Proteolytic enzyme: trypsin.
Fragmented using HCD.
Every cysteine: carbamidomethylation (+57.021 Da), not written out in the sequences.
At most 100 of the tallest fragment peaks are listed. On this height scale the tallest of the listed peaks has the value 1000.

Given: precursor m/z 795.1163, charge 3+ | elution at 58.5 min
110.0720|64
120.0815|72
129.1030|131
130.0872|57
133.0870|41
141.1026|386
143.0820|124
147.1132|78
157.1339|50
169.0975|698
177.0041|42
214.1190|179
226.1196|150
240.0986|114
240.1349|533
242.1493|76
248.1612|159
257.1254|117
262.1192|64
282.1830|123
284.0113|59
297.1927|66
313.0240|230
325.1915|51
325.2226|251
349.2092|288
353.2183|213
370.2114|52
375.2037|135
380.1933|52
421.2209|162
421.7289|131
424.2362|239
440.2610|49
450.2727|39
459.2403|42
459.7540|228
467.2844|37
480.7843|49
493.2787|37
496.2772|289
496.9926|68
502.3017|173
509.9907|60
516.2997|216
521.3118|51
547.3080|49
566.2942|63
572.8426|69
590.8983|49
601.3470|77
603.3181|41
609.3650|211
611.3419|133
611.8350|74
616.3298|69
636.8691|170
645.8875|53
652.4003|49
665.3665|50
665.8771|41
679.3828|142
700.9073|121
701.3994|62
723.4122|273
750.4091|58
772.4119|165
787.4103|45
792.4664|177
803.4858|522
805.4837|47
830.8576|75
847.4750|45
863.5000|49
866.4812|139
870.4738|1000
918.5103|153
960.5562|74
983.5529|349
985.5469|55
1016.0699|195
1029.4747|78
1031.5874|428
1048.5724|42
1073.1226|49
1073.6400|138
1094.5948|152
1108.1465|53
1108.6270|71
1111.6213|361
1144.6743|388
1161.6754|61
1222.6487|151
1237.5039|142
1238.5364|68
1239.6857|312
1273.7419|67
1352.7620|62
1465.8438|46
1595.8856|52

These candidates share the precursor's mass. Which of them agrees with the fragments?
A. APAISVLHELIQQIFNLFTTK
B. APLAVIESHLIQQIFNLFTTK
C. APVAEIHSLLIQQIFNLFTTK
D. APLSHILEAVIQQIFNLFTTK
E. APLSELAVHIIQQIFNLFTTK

The answer is A. How many b and y ions does each candidate match? 27 for A, 25 for B, 22 for C, 20 for D and 24 for E.

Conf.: 99%
Fragment annotation: y7 at 870.4738, b2 at 169.0975, b3 at 240.1349, b10 at 1031.5874, b11 at 1144.6743, a2 at 141.1026, y9 at 1111.6213, y8 at 983.5529, y10 at 1239.6857, y4 at 496.2772, y3 at 349.2092, y6 at 723.4122, a4 at 325.2226, b9^2 at 459.7540, b10^2 at 516.2997, b4 at 353.2183, y5 at 609.3650, y17^2 at 1016.0699, b12^2 at 636.8691, y2 at 248.1612, b9 at 918.5103, y9-NH3 at 1094.5948, y10-NH3 at 1222.6487, y14^2 at 866.4812, int(IFN) at 375.2037, y10-H2O^2 at 611.3419, y1-H2O at 129.1030, int(PAI) at 282.1830, b13^2 at 700.9073, int(QQ) at 257.1254, y1 at 147.1132, int(IQ) at 242.1493, y10-NH3^2 at 611.8350, Imm-F at 120.0815, b11^2 at 572.8426, Imm-H at 110.0720, int(FN) at 262.1192, y11 at 1352.7620, y1-NH3 at 130.0872, y19^2 at 1108.1465, int(IQQ) at 370.2114, int(LHE) at 380.1933, b6-H2O at 521.3118, b7 at 652.4003, y9-H2O^2 at 547.3080, y12 at 1465.8438, int(LHEL) at 493.2787